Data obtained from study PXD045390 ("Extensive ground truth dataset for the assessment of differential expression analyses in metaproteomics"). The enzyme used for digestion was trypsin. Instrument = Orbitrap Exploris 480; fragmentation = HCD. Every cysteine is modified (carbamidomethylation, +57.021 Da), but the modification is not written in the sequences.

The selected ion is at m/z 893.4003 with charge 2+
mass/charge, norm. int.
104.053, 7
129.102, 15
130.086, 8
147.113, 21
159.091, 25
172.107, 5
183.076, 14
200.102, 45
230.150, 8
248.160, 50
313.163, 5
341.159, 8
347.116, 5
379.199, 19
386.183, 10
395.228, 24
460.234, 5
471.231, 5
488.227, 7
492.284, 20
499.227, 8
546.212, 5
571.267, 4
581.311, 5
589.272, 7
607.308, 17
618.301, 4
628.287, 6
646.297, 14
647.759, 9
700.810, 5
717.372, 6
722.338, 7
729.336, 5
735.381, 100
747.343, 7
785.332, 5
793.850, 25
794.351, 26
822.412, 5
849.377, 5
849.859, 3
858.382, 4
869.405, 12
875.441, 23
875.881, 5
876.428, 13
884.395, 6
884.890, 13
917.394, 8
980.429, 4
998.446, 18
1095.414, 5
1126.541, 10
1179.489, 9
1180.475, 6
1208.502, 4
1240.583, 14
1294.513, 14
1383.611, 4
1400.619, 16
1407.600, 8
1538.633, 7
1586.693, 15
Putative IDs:
1. AQWCNKEFDDLMTK (near certain, 99%)
Mods: only the fixed ones; Molecular formula: C77H116N20O25S2; Calculated mass: 1784.7862 Da; Precursor mass error: -0.1 ppm; Bond coverage: 12 of 13; Neutral mass: 1784.786 Da; Order not shown by the fragments: A1-Q2
Peaks accounted for:
- y1, 147.113
- y2, 248.160
- y3, 379.199
- y4, 492.284
- y5, 607.308
- y6, 722.338
- y7, 869.405
- y8, 998.446
- y9, 1126.541
- y10, 1240.583
- y11, 1400.619
- y11²⁺, 700.810
- y12, 1586.693
- y12²⁺, 793.850
- b2, 200.102
- b3, 386.183
- b4, 546.212
- b7, 917.394
- b9, 1179.489
- b10, 1294.513
- b10²⁺, 647.759
- b11, 1407.600
- b12, 1538.633
- y1-H2O, 129.102
- y1-NH3, 130.086
- y2-H2O, 230.150
- y8-H2O, 980.429
- y12-NH3²⁺, 785.332
- b2-NH3, 183.076
- a2, 172.107
- p-H2O²⁺, 884.395
- p-NH3²⁺, 884.890
- internal WC, 347.116
- imm M, 104.053
- imm W, 159.091
- y12²⁺ M+1, 794.351